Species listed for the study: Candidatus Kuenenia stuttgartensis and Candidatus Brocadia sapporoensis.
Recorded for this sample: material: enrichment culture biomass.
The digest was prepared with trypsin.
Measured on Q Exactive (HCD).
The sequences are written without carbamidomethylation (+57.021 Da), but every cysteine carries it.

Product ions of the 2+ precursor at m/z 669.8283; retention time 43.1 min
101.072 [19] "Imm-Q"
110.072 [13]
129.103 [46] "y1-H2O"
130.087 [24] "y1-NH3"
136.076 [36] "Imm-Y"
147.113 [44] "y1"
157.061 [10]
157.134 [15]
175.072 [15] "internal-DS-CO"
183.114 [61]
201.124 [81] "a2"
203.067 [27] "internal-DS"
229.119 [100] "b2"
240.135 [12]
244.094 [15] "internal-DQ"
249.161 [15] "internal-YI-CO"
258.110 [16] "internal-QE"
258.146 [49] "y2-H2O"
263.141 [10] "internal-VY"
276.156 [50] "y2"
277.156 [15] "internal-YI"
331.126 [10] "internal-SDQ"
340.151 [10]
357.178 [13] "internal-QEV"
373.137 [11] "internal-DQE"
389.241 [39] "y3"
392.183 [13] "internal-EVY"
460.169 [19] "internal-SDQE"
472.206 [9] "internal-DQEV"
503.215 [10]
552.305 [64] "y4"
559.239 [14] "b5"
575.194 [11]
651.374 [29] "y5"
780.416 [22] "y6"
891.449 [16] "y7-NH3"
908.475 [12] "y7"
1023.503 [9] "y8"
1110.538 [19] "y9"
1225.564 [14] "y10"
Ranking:
  LDSDQEVYIEK [0.99]
Molecular formula: C58H91N13O23 | Monoisotopic mass: 1337.6351 Da | Share of listed intensity explained: 86%